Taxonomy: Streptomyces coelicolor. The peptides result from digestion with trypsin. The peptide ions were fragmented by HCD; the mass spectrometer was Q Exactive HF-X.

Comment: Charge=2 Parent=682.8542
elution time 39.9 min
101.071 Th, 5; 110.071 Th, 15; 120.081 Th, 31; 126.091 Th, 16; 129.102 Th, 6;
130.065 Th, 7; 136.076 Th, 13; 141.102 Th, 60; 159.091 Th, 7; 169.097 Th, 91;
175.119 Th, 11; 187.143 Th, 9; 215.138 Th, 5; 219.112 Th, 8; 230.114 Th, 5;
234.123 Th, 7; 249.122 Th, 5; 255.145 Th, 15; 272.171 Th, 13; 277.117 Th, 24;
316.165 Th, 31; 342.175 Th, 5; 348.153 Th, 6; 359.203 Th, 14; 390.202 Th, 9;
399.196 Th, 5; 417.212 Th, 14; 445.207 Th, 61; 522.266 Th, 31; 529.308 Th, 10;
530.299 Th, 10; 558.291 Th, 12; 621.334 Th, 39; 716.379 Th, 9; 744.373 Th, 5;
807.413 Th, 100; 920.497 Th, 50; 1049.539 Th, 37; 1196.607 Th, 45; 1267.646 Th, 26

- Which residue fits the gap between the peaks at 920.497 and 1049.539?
  Between the peaks lies a gap of 129.042, matching glutamate (E), for which the residue mass is 129.043.

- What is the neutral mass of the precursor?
  Computed: 1363.694 Da. Method: (m/z − 1.00728) × 2.

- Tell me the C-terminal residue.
  Arginine, written R.

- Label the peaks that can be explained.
  175.119 = y1; 272.171 = y2; 359.203 = y3; 522.266 = y4; 621.334 = y5; 807.413 = y6; 920.497 = y7; 1049.539 = y8; 1196.607 = y9; 1267.646 = y10; 169.097 = b2; 316.165 = b3; 445.207 = b4; 558.291 = b5; 744.373 = b6; 255.145 = y2-NH3; 342.175 = y3-NH3; 141.102 = a2; 417.212 = a4; 530.299 = a5; 716.379 = a6; 219.112 = internal-AF; 249.122 = internal-FE-CO; 277.117 = internal-FE; 348.153 = internal-AFE; 390.202 = internal-FEI; 120.081 = Imm-F; 136.076 = Imm-Y; 159.091 = Imm-W

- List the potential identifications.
  PAFEIWVYSPR - secure, 99%